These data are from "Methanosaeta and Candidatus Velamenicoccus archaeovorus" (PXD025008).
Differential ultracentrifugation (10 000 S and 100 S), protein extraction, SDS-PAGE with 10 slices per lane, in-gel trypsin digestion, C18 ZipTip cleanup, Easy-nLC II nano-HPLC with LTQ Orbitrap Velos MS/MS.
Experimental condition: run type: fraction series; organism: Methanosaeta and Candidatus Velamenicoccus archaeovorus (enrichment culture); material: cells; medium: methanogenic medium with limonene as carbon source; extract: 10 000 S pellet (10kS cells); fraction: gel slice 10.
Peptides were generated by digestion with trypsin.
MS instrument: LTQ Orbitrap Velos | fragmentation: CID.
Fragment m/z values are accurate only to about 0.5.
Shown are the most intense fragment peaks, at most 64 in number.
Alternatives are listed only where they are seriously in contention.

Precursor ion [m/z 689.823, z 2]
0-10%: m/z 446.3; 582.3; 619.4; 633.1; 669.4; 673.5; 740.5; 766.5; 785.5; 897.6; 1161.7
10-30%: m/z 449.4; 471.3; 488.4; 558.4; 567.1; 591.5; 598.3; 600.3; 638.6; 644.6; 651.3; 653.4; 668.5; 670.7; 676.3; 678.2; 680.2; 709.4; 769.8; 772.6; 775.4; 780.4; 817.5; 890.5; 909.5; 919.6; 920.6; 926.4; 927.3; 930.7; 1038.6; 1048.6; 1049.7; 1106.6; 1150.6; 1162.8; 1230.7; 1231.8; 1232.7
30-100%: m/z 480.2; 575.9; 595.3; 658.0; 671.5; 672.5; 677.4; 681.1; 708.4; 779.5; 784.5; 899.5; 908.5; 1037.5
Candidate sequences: {"LDLEEALDGM[+15.9949]EK": 0.99}
Chemical formula: C57H95N13O24S; Calculated mass: 1377.6334 Da; Matched intensity: 57%; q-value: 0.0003; Measured neutral mass: 1377.631 Da; Order not fixed by the main ion series: L1-D2, G9-E11
Fragment matches: 471.3: b4, 480.2: y4, 575.9: y10²⁺, 582.3: b5-H2O, 595.3: y5, 600.3: b5, 653.4: b6-H2O, 671.5: b6, 672.5: b6 iso1, 681.1: prec-H2O²⁺, 708.4: y6, 709.4: y6 iso1, 766.5: b7-H2O, 779.5: y7, 780.4: y7 iso1, 784.5: b7, 785.5: b7 iso1, 890.5: y8-H2O, 899.5: b8, 908.5: y8, 909.5: y8 iso1, 1037.5: y9, 1038.6: y9 iso1, 1150.6: y10, 1232.7: b11